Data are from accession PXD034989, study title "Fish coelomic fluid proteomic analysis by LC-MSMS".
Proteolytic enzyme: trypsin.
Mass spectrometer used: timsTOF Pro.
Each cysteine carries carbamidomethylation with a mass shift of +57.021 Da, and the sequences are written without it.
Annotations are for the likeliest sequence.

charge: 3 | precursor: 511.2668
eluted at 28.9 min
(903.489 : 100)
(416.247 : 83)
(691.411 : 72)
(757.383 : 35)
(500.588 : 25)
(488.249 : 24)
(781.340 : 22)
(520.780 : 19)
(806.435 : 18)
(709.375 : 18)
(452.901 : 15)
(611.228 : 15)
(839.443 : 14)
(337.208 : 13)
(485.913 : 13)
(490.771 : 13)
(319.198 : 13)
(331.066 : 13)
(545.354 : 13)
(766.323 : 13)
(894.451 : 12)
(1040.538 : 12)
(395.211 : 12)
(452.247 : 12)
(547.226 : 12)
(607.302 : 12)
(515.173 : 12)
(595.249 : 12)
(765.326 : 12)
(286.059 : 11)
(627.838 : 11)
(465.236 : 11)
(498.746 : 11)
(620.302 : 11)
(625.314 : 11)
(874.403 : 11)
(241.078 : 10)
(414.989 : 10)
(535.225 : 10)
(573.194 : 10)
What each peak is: [(319.198, "y3 +TAK"), (416.247, "y4 +P"), (691.411, "y6 +FK"), (806.435, "y7 +D"), (903.489, "y8 +P"), (452.247, "y8++"), (1040.538, "y9 +H"), (520.780, "y9++"), (627.838, "y11++ +TI"), (709.375, "y12++ +Y"), (607.302, "b10++"), (337.208, "y6-H2O++"), (395.211, "y7-NH3++"), (488.249, "internal PDFK")]
Sequence: NYTIHPDFKPTAK
Confidence: very high, 99%
Alternatives: nothing close
Modifications: none; Formula: C71H106N18O20; Monoisotopic mass: 1530.7831 Da; Error: -2.9 ppm; Explained intensity: 54%; Bonds covered: 8 of 12; Measured neutral mass: 1530.779 Da